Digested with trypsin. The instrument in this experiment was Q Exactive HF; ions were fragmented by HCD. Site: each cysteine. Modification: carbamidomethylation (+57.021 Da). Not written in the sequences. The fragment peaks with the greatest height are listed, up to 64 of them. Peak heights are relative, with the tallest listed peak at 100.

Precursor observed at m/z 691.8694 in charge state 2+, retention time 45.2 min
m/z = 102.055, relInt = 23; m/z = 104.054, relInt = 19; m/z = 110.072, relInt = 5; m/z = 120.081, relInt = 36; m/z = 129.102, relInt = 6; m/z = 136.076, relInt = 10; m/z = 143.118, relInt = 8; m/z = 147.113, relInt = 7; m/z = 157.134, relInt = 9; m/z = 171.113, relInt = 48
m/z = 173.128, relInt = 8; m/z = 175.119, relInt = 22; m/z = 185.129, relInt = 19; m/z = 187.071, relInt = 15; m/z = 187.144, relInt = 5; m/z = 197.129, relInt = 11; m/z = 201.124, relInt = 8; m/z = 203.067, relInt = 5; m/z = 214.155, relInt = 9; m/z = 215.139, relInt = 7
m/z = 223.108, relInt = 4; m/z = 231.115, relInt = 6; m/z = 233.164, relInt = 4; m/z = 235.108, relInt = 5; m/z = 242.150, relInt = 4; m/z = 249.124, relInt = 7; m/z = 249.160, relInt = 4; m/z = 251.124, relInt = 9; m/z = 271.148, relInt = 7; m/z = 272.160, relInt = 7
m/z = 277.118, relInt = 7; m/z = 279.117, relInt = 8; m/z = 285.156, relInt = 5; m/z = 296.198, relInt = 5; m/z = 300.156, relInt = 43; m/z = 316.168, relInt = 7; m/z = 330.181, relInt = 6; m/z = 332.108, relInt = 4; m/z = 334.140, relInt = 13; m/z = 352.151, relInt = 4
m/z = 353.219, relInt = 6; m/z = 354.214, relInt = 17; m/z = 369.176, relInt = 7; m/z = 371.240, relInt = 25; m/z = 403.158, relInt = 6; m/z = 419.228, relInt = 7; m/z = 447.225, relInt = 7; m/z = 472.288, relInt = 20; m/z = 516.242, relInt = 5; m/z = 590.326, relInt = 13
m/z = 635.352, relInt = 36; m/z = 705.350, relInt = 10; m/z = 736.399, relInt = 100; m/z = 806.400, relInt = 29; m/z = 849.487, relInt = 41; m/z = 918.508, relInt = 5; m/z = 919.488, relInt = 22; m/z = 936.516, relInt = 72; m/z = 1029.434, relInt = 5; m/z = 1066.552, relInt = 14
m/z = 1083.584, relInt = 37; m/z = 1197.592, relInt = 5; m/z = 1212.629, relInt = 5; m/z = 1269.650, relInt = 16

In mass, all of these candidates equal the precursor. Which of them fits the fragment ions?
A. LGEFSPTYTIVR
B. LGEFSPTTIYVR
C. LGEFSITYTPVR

C, sequence LGEFSITYTPVR.

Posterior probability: 99%
Interpreted peaks: 175.119: y1, 371.240: y3, 472.288: y4, 635.352: y5, 736.399: y6, 849.487: y7, 936.516: y8, 1083.584: y9, 1212.629: y10, 1269.650: y11, 171.113: b2, 300.156: b3, 447.225: b4, 354.214: y3-NH3, 918.508: y8-H2O, 919.488: y8-NH3, 1066.552: y9-NH3, 516.242: b5-H2O, 143.118: a2, 272.160: a3, 419.228: a4, 173.128: int. SI-CO, 187.071: int. GE, 187.144: int. IT-CO, 197.129: int. PV, 201.124: int. SI, 215.139: int. IT, 235.108: int. FS, 249.124: int. EF-CO, 277.118: int. EF, 334.140: int. GEF, 102.055: imm E, 120.081: imm F, 136.076: imm Y